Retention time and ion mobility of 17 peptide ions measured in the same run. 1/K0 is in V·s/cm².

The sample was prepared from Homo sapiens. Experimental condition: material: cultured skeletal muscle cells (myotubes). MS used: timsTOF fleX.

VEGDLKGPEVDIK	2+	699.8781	19.1	0.931
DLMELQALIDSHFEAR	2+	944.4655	52.9	1.101
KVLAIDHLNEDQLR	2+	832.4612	20.8	0.991
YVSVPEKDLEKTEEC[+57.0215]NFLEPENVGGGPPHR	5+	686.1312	28.2	0.873
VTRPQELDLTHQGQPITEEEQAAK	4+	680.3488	21.0	0.861
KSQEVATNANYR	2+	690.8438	7.5	0.874
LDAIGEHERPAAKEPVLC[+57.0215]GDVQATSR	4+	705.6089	19.1	0.883
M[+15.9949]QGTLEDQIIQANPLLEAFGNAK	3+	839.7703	45.6	0.892
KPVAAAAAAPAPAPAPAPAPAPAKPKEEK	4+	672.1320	13.6	0.908
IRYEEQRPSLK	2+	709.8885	10.0	0.901
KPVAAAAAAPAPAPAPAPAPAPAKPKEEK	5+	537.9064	13.6	0.861
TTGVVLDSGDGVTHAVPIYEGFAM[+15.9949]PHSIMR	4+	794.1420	38.3	0.955
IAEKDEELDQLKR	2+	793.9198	12.0	0.943
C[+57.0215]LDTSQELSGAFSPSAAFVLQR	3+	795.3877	46.0	0.999
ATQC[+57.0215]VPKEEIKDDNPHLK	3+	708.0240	11.3	0.871
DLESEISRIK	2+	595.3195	20.8	0.872
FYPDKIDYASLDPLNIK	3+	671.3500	42.4	0.870